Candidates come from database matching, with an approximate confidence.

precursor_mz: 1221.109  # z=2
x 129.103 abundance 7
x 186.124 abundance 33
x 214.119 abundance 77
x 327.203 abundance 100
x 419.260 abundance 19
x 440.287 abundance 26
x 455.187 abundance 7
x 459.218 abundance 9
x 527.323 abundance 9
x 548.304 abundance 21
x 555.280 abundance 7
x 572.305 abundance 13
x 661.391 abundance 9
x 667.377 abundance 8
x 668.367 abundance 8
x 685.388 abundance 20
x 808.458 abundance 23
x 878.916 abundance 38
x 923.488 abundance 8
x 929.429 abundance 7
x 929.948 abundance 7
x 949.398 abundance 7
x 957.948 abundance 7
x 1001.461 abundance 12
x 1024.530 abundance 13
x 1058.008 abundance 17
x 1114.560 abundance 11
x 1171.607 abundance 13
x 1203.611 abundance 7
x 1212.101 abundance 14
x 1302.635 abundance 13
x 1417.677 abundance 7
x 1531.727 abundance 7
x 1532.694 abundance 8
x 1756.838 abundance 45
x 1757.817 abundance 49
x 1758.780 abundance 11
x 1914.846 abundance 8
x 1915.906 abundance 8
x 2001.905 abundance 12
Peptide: NVIISGTPQNDMFTDFIEGSKK (prob. 0.99)
Modified residues: none
Molecular formula: C107H169N27O36S
Bond coverage: 16 of 21
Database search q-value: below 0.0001
Protein's organism: Cellulophaga lytica
Order taken from the database: N1-V2, P8-Q9, G19-K22
Assignments: 327.203: b3+, 214.119: b2+, 1756.838: y15+, 878.916: y15++, 186.124: a2+, 440.287: b4+, 808.458: y7+, 548.304: y5+, 685.388: b7+, 419.260: y4+, 1058.008: y19++, 1212.101: precursor-H2O++, 1024.530: b10+, 1302.635: y11+, 1171.607: y10+, 1001.461: y18++, 2001.905: y18+, 1114.560: y20++, 661.391: y6+, 527.323: b5+, 923.488: y8+, 667.377: b7-H2O+, 668.367: b7-NH3+, 929.429: y16++, 1531.727: y13+, 1417.677: b13+, 455.187: PQND internal, 957.948: y17++, 129.103: y1-H2O+

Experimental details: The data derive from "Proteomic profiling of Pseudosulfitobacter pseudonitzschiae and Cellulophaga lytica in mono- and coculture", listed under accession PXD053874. Organisms in this study: Cellulophaga lytica and Pseudosulfitobacter pseudonitzschiae. Conditions of this sample: material: cells from agar colonies; medium: RMAR agar (1.2% agar). Enzymatic digestion was performed using trypsin. Note that the data were acquired on Orbitrap Exploris 480 with HCD fragmentation.